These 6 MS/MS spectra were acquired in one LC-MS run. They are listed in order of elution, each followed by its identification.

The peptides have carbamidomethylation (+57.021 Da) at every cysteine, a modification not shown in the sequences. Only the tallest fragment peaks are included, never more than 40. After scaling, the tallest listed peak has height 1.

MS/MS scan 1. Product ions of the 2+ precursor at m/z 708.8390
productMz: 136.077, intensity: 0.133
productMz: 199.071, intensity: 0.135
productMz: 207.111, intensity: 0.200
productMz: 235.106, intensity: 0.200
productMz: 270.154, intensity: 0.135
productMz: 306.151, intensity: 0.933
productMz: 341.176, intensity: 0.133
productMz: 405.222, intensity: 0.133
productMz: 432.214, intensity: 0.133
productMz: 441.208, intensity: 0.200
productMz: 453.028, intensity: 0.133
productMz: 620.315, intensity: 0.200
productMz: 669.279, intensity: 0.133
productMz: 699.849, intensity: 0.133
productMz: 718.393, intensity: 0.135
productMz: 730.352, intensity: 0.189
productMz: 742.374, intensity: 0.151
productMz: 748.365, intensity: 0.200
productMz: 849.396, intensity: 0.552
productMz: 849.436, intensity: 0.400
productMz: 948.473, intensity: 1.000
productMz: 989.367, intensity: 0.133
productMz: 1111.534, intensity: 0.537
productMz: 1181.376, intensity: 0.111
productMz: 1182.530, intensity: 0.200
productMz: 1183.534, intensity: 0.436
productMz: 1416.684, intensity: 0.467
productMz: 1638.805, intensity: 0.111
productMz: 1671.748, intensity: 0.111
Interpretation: AYAYVTQTSEQR
Chance of being right: 0.99
Modifications: none; Formula: C61H93N17O22; Mass error: -3.3 ppm; Order taken from the database: A1-Y2, Q7-S9, E10-R12
Annotated peaks:
- 136.08: Y immonium
- 207.11: a(2)
- 235.11: b(2)
- 306.15: b(3)
- 432.21: y(3)
- 699.85: prec-H2O++
- 730.35: y(6)-H2O
- 748.37: y(6)
- 849.40: y(7)
- 948.47: y(8)
- 1111.53: y(9)

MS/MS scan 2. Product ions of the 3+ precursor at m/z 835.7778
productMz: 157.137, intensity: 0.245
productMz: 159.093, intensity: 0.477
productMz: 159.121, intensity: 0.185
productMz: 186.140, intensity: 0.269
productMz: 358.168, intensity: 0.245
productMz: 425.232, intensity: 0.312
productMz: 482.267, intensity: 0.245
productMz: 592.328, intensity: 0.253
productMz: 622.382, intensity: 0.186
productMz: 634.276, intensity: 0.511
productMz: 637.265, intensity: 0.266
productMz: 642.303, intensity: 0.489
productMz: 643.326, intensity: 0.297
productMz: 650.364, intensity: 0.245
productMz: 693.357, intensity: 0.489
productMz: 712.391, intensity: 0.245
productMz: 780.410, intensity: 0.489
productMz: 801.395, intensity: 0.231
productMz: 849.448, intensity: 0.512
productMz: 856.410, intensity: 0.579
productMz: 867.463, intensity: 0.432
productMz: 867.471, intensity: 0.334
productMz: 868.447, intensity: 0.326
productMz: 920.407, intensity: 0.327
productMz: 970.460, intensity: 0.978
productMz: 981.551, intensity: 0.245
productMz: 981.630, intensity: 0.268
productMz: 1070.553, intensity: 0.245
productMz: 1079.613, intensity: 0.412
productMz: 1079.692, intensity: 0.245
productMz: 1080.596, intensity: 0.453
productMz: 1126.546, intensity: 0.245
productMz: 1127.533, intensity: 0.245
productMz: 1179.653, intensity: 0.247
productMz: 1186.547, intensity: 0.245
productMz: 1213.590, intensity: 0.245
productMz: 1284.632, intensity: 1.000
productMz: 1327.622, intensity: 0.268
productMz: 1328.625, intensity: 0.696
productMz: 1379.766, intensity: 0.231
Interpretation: LRDPALNSIVVNSGVNYTTLCAK
Chance of being right: 0.90
Modifications: only the fixed ones; Formula: C108H181N31O35S; Mass error: +2.3 ppm; Order taken from the database: L1-P4, A5-S8, I9-V10, G14-V15, T18-K23
Annotated peaks:
- 358.17: VNSG internal
- 425.23: b(8)-H2O++
- 482.27: b(4)
- 693.36: y(6)
- 849.45: b(8)-H2O
- 856.41: y(7)
- 867.47: b(8)
- 970.46: y(8)
- 1079.61: b(10)
- 1126.55: y(10)
- 1213.59: y(11)
- 1327.62: y(12)
- 1379.77: b(13)

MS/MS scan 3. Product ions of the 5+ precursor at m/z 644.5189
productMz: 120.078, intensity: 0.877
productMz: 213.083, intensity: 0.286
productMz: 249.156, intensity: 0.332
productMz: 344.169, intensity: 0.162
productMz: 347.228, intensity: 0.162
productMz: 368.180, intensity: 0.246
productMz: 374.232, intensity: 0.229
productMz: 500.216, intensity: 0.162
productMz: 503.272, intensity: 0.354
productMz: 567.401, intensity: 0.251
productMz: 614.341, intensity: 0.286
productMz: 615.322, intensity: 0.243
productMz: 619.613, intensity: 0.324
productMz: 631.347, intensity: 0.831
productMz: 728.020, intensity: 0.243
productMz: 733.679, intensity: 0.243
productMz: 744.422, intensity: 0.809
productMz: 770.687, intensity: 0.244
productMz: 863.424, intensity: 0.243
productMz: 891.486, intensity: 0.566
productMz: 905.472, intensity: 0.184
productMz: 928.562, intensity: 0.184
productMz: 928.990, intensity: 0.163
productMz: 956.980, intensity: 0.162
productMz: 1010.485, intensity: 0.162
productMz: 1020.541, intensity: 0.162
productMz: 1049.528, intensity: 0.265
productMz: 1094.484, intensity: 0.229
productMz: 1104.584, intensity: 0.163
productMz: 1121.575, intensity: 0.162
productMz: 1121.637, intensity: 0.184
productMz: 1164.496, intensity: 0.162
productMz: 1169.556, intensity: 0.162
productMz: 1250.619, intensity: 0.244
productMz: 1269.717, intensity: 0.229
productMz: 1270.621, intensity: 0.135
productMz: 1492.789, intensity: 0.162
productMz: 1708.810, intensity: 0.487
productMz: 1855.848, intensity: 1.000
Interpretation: MHHIAGEHRDPALQDFIETEFLQEQVK
Chance of being right: 0.90
Modifications: none; Formula: C142H216N40O44S; Mass error: -1.0 ppm; Order taken from the database: M1-D15, Q23-K27
Annotated peaks:
- 120.08: F immonium
- 631.35: y(5)
- 733.68: b(19)+++
- 744.42: y(6)
- 863.42: b(22)+++
- 891.49: y(7)
- 1020.54: y(8)
- 1121.58: y(9)
- 1250.62: y(10)
- 1492.79: y(12)-H2O
- 1708.81: b(15)
- 1855.85: b(16)

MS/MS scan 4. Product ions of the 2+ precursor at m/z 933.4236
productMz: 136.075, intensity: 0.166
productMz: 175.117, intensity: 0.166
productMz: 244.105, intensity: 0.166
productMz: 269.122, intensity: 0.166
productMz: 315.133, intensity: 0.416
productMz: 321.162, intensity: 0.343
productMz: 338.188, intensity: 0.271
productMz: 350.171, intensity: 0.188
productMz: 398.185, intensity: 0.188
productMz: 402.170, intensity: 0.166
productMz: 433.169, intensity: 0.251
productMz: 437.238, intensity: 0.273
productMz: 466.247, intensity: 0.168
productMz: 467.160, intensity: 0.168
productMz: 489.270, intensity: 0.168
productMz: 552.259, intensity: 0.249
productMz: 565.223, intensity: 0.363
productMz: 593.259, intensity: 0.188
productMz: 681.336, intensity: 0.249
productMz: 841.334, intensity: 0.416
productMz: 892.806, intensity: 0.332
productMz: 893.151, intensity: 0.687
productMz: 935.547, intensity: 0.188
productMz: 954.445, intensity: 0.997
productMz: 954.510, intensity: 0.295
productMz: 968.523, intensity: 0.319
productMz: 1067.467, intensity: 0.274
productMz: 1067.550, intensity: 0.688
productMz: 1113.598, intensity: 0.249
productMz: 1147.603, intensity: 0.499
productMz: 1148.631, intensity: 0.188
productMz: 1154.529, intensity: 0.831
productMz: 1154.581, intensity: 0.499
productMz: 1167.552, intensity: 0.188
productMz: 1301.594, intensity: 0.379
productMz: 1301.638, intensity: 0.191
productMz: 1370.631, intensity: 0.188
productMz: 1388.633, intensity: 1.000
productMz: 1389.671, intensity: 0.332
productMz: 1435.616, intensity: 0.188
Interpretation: AGGEYSFSLLCEDVYR
Chance of being right: 0.90
Modifications: only the fixed ones; Formula: C82H120N20O28S; Mass error: +1.3 ppm; Order taken from the database: A1-E4, S8-L9, L10-V14
Annotated peaks:
- 136.08: Y immonium
- 175.12: y(1)
- 315.13: b(4)
- 321.16: y(2)-NH3
- 338.19: y(2)
- 565.22: b(6)
- 954.45: y(7)
- 1154.53: y(9)
- 1301.64: y(10)
- 1370.63: y(11)-H2O
- 1388.63: y(11)

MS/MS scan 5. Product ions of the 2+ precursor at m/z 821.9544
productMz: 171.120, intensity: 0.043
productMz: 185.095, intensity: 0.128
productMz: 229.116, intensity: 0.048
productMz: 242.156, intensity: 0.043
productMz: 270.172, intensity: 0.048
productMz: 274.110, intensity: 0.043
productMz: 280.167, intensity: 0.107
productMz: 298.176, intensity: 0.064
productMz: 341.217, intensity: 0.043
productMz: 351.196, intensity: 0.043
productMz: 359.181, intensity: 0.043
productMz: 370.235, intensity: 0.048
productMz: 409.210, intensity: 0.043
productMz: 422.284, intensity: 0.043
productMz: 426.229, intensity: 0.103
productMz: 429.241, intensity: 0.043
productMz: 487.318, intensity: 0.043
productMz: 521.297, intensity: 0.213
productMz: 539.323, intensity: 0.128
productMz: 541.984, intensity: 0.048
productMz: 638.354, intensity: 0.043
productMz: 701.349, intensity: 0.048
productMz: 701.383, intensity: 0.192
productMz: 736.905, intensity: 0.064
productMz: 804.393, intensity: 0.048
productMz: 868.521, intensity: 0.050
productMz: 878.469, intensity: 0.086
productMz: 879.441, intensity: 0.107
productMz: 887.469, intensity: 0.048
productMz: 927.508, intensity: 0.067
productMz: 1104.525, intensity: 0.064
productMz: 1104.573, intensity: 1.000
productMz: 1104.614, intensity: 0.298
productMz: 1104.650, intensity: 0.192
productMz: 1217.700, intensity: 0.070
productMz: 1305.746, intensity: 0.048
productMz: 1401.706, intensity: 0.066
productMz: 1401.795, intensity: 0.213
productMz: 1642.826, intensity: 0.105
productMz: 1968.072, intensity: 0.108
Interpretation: GLAPSIPEDLYQLVK
Chance of being right: 0.90
Modifications: none; Formula: C76H123N17O23; Mass error: -2.1 ppm; Order taken from the database: G1-L2, P4-S5, P7-Y11, Q12-K15
Annotated peaks:
- 280.17: PSI-H2O internal
- 298.18: PSI internal
- 341.22: QLV internal
- 426.23: b(5)
- 487.32: y(4)
- 539.32: b(6)
- 701.38: y(12)++
- 736.91: y(13)++
- 1104.61: y(9)
- 1217.70: y(10)

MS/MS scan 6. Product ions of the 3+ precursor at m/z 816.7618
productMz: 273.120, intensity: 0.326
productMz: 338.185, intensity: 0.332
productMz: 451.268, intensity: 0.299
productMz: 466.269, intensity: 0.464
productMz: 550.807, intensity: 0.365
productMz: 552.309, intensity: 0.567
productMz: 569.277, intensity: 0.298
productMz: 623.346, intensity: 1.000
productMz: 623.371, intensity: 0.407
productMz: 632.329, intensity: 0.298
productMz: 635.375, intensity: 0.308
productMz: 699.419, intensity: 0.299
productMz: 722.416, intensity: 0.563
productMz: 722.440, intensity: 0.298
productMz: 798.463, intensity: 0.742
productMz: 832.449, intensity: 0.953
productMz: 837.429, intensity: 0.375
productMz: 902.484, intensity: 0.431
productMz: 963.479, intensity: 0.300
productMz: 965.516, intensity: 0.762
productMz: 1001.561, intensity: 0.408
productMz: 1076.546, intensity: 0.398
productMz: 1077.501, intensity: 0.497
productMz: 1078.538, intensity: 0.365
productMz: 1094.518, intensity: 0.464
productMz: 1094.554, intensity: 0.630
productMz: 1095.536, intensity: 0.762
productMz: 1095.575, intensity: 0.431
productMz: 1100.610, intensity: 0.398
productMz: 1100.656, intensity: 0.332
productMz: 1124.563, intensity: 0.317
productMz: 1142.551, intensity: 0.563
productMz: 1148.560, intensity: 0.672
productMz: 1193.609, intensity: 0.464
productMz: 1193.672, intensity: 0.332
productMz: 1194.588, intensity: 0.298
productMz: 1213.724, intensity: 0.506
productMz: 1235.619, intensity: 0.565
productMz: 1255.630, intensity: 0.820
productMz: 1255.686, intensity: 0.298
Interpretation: TGNLSLLVDDNLVEQDVATLYR
Chance of being right: 0.99
Modifications: none; Formula: C106H174N28O38; Mass error: +3.7 ppm; Order taken from the database: T1-N3, L4-V8, D9-N11, Y21-R22
Annotated peaks:
- 273.12: b(3)
- 338.19: y(2)
- 451.27: y(3)
- 552.31: y(4)
- 623.35: y(5)
- 722.42: y(6)
- 798.46: b(8)
- 837.43: y(7)
- 965.52: y(8)
- 1076.55: y(9)-H2O
- 1077.50: y(9)-NH3
- 1094.55: y(9)
- 1124.56: b(11)-H2O
- 1142.55: b(11)
- 1193.61: y(10)
- 1255.63: b(12)

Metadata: The specimen is from Opisthorchis viverrini. Experimental condition: material: extracellular vesicles pelleting at 15,000 g (microvesicles); extract: EV cargo (luminal) proteins. Protease used: trypsin. MS used: TripleTOF 6600.